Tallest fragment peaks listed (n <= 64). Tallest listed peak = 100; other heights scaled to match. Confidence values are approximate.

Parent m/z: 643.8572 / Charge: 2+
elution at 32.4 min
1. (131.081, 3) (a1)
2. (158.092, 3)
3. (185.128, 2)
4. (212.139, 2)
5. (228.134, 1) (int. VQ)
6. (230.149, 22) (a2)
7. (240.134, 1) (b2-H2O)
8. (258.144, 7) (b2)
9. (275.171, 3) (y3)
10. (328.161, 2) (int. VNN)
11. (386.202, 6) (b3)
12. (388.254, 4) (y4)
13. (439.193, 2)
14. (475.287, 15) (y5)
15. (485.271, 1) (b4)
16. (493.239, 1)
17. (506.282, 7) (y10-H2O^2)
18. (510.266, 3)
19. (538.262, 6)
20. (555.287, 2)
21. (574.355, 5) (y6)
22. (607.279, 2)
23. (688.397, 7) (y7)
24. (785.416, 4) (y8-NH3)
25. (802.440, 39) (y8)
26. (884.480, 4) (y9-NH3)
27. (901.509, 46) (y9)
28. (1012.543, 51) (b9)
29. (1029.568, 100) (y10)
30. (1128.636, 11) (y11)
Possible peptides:
* [+57.0215]-TVQVNNVSLGAK, probability 80%
* none of these, probability 20%

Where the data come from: organism=Solanum tuberosum. GST-StBPA incubated with MBP-StBAK1 kinase domain (30°C, 40 min); FASP digestion with DTT/IAM and trypsin; nanoAcquity nanoLC on a C18 column with a 65 min gradient; Q Exactive, data-dependent top-10 MS/MS. The sample: material: recombinant protein (GST-StBPA) in vitro kinase reaction; treatment: MBP-StBAK1 kinase domain. Cleaved with trypsin. Acquisition was done on Q Exactive.